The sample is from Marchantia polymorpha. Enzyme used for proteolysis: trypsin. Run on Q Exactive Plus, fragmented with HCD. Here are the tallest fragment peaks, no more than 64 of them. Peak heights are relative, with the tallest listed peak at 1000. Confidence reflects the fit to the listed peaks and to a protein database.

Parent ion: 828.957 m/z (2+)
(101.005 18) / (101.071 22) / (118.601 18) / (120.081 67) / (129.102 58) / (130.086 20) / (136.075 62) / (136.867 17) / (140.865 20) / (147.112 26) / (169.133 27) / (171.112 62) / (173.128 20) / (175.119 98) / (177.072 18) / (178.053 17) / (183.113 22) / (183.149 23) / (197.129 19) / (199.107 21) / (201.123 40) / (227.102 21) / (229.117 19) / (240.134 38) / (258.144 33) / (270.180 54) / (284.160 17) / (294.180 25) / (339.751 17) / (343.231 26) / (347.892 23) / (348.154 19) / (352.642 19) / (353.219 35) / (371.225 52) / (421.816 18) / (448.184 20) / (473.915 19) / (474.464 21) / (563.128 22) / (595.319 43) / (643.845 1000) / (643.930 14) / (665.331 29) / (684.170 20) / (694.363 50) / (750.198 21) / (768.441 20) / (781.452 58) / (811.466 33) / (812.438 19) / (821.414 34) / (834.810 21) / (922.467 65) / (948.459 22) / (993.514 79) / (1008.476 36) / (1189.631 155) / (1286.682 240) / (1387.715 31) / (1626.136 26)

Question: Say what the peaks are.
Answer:
| m/z | ion |
|---|---|
| 643.85 | y12++ |
| 1286.68 | y12 |
| 1189.63 | y11 |
| 175.12 | y1 |
| 993.51 | y9 |
| 922.47 | y8 |
| 171.11 | b2 |
| 136.08 | imm(Y) |
| 270.18 | b3 |
| 371.23 | b4 |
| 694.36 | y13++ |
| 595.32 | y11++ |
| 201.12 | VT internal |
| 240.13 | GVT-H2O internal |
| 353.22 | b4-H2O |
| 821.41 | y7 |
| 258.14 | GVT internal |
| 1387.72 | y13 |
| 665.33 | y5 |
| 169.13 | PV-CO internal |
| 343.23 | a4 |
| 294.18 | PPV internal |
| 183.11 | VT-H2O internal |
| 101.07 | imm(Q) |
| 199.11 | TP internal |
| 173.13 | VT-CO internal |
| 197.13 | PV internal |

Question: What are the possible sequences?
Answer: {"LGVTPPVATGVAQQYR": "very high, 99%"}

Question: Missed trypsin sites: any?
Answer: No, none.